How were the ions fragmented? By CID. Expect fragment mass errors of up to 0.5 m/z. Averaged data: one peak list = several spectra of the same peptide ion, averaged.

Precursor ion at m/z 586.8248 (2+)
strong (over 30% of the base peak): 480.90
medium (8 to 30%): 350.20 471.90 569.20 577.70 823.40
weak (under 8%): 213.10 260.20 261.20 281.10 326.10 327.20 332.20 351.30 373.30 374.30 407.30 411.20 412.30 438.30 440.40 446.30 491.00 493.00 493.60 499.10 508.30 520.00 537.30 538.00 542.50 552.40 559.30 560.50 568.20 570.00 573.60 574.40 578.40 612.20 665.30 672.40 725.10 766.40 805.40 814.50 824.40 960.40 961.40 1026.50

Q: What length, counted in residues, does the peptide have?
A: 11 residues in total.

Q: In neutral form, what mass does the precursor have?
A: Subtract 1.00728 from the m/z and multiply the result by 2: 1171.635 Da.

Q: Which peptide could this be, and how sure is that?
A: VLHGTINSGFK
ID confidence: 0.99

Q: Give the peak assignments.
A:
  480.90 y9^2
  823.40 y8
  577.70 precursor-H2O^2
  471.90 y9-H2O^2
  350.20 b3
  960.40 y9
  537.30 y10^2
  824.40 y8 isotope
  766.40 y7
  332.20 b3-H2O
  665.30 y6
  552.40 y5
  1026.50 b10
  961.40 y9 isotope
  508.30 b5